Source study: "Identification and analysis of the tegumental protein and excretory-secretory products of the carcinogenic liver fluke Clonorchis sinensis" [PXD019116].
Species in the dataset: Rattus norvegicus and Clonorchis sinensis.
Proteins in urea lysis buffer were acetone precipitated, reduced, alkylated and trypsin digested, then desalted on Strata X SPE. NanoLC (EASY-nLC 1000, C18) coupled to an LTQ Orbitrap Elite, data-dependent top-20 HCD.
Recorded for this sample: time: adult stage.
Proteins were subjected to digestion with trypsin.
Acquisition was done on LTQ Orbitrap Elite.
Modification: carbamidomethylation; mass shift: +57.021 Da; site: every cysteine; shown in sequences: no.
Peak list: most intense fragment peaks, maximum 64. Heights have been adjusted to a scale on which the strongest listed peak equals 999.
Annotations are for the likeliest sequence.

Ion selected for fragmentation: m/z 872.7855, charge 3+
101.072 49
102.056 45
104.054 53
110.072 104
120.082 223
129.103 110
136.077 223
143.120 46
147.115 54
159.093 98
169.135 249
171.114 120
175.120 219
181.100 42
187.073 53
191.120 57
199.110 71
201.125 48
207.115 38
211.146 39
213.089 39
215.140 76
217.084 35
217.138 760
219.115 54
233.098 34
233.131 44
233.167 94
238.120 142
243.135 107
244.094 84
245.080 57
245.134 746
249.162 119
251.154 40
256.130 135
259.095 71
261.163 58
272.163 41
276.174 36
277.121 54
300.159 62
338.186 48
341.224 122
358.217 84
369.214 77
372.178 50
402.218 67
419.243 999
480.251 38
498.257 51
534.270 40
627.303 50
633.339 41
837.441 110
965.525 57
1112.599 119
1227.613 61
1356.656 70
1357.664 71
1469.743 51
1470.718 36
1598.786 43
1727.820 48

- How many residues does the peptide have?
  Length: 22 residues.

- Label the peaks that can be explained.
  175.120 [y1 +R], 419.243 [y3 +PF], 534.270 [y4 +D], 633.339 [y5 +V], 837.441 [y7 +GF], 965.525 [y8 +K], 1112.599 [y9 +F], 1227.613 [y10 +D], 1356.656 [y11 +E], 1469.743 [y12 +I], 1598.786 [y13 +E], 1727.820 [y14 +E], 245.134 [b2 +IM], 358.217 [b3 +I], 402.218 [y3-NH3], 217.138 [a2], 143.120 [internal GL-CO], 171.114 [internal GL], 181.100 [internal PT-H2O], 199.110 [internal PT], 213.089 [internal DP], 215.140 [internal LE-CO], 217.084 [internal ED-CO], 238.120 [internal PTG-H2O], 243.135 [internal LE], 245.080 [internal ED], 256.130 [internal PTG], 259.095 [internal EE], 272.163 [internal TGL], 276.174 [internal FK], 300.159 [internal GLE], 369.214 [internal PTGL], 372.178 [internal LEE], 498.257 [internal PTGLE], 627.303 [internal PTGLEE], 102.056 [E immonium], 104.054 [M immonium], 120.082 [F immonium], 136.077 [Y immonium], 1357.664 [y11 isotope]

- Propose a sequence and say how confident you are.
  IMIYPTGLEEIEDFKGFVDPFR
ID confidence: almost certain